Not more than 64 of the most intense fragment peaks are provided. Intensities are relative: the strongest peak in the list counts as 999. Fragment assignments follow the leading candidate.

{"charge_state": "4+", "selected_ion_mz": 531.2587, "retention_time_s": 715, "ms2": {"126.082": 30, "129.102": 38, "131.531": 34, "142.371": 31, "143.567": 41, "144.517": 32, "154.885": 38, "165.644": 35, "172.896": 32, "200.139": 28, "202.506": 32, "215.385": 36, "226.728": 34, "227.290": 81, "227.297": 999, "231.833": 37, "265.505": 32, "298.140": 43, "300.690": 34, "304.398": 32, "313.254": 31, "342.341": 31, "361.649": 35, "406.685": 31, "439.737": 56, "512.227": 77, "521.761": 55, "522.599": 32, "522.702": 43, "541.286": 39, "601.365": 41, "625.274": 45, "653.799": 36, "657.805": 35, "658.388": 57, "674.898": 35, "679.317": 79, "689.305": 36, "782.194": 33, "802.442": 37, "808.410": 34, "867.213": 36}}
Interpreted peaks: [(129.10, "y1-H2O"), (512.23, "b11^2"), (541.29, "y13-H2O^2"), (601.37, "y7"), (625.27, "b13^2"), (658.39, "y8"), (689.31, "b15^2"), (802.44, "y10")]
Putative peptide: KHPGGGESDASPEAGSGGGGVALK - 0.90
Modifications: none
Theoretical neutral mass: 2121.0087 Da
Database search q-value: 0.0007
Measured neutral mass: 2121.006 Da

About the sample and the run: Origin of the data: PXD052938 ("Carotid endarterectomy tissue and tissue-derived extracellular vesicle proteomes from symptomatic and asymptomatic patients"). Sample organism: Homo sapiens. Cleaved with trypsin. Which instrument and fragmentation? Orbitrap Exploris 480 and HCD.